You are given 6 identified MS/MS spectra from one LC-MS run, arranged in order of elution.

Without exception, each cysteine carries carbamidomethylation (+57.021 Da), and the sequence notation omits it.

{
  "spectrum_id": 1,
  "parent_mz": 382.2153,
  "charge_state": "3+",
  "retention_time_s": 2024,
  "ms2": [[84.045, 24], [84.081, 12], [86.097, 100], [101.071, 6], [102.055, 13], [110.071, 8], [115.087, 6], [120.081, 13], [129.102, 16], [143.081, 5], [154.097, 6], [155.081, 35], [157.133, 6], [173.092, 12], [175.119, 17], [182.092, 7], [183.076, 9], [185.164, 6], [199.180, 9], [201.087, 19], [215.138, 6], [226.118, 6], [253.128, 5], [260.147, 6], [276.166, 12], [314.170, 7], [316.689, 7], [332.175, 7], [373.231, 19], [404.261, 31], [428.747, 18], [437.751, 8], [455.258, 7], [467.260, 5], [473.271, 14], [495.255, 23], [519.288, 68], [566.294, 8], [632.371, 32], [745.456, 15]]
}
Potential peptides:
  QAAELIDKTR (0.99)
Fragment ions: 84.045 [immonium E-H2O]; 84.081 [immonium K-NH3]; 86.097 [immonium L/I]; 101.071 [a1]; 102.055 [immonium E]; 115.087 [internal AA-CO]; 143.081 [internal AA]; 173.092 [internal AE-CO]; 175.119 [y1]; 182.092 [b2-H2O]; 183.076 [b2-NH3]; 201.087 [internal AE]; 253.128 [b3-H2O]; 260.147 [y4 2+]; 276.166 [y2]; 314.170 [internal AEL]; 316.689 [y5 2+]; 373.231 [y6 2+]; 404.261 [y3]; 428.747 [y7-H2O 2+]; 437.751 [y7 2+]; 473.271 [y8 2+]; 495.255 [b5-H2O]; 519.288 [y4]; 632.371 [y5]; 745.456 [y6]

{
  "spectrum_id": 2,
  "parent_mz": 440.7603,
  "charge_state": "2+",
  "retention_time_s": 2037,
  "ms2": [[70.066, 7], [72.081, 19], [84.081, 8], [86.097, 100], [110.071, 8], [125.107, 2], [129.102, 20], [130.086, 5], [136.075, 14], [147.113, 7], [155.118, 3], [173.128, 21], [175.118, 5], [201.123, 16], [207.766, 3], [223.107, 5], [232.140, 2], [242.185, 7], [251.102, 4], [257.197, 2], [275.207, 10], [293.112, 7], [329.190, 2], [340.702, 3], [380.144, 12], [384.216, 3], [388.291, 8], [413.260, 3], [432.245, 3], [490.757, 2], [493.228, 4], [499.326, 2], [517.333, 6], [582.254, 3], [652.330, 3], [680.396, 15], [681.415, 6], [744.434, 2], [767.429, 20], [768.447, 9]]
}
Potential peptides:
  LSYEIKK (0.99)
Fragment ions: 84.081 [immonium K-NH3]; 86.097 [immonium L/I]; 129.102 [y1-H2O]; 130.086 [y1-NH3]; 136.075 [immonium Y]; 147.113 [y1]; 173.128 [a2]; 201.123 [b2]; 223.107 [internal SY-CO]; 242.185 [internal IK]; 251.102 [internal SY]; 257.197 [y2-H2O]; 275.207 [y2]; 293.112 [internal YE]; 340.702 [y5 2+]; 380.144 [internal SYE]; 384.216 [y6 2+]; 388.291 [y3]; 432.245 [prec-NH3 2+]; 493.228 [b4]; 499.326 [y4-H2O]; 517.333 [y4]; 680.396 [y5]; 767.429 [y6]

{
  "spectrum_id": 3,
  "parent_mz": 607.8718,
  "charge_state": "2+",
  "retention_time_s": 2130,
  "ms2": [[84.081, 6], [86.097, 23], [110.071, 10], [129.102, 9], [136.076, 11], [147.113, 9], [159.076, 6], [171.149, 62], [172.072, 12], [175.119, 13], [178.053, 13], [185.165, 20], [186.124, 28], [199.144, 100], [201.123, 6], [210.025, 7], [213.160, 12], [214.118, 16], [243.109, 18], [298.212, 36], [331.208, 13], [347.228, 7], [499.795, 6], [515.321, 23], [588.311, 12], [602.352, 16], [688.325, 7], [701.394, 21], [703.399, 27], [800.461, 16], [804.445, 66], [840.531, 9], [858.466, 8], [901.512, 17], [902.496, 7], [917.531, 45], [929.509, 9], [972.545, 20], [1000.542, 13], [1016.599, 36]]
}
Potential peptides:
  VVVLTTSPATVK (0.99)
Fragment ions: 84.081 [immonium K-NH3]; 86.097 [immonium L/I]; 129.102 [y1-H2O]; 147.113 [y1]; 171.149 [a2]; 185.165 [internal VL-CO]; 199.144 [b2]; 201.123 [internal TV]; 213.160 [internal VL]; 298.212 [b3]; 347.228 [y3]; 499.795 [y10-H2O 2+]; 515.321 [y5]; 602.352 [y6]; 703.399 [y7]; 804.445 [y8]; 917.531 [y9]; 1016.599 [y10]

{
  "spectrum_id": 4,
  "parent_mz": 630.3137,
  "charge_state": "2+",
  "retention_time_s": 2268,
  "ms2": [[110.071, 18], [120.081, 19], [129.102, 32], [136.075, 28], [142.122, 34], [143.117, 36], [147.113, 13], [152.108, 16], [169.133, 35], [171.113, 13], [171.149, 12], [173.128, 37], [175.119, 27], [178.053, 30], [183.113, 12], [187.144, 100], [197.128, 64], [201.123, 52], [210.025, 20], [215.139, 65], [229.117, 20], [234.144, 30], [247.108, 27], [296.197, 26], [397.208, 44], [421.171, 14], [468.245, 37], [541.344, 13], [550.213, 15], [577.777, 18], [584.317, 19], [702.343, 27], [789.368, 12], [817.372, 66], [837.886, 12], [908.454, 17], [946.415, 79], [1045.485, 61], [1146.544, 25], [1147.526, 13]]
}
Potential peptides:
  LTVEDAYAYSK (0.99)
Fragment ions: 129.102 [y1-H2O]; 136.075 [immonium Y]; 147.113 [y1]; 173.128 [internal TV-CO]; 183.113 [internal TV-H2O]; 187.144 [a2]; 197.128 [b2-H2O]; 201.123 [internal TV]; 215.139 [b2]; 229.117 [internal VE]; 234.144 [y2]; 296.197 [b3-H2O]; 397.208 [y3]; 421.171 [internal DAYA]; 468.245 [y4]; 702.343 [y6]; 817.372 [y7]; 946.415 [y8]; 1045.485 [y9]

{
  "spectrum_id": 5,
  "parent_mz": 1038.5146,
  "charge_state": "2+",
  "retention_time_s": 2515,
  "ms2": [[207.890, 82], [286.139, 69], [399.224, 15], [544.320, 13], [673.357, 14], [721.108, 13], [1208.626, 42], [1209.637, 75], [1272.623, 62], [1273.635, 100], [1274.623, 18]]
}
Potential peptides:
  VADLYNQPM[Oxidation]NQIEQQLR (0.90)
Fragment ions: 286.139 [b3]; 399.224 [b4]; 544.320 [y4]; 673.357 [y5]; 1272.623 [y10]

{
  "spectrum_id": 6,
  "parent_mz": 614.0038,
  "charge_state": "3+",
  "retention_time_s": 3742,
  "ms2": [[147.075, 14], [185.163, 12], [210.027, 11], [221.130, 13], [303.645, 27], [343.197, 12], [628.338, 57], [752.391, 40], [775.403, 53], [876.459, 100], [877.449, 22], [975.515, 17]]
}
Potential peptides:
  VGPGGVDGLLVTFERPVQ (0.90)
Fragment ions: 147.075 [y1]; 343.197 [y3]; 628.338 [y5]; 752.391 [b9]; 775.403 [y6]; 876.459 [y7]; 975.515 [y8]

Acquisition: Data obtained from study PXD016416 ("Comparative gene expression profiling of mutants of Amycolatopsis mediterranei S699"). This sample is of Amycolatopsis mediterranei S699 origin. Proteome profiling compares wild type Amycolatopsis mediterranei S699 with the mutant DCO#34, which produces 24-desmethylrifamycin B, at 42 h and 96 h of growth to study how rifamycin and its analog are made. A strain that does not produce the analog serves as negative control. Sample conditions: material: cells. Proteins were proteolysed with trypsin. Instrument of acquisition: Q Exactive.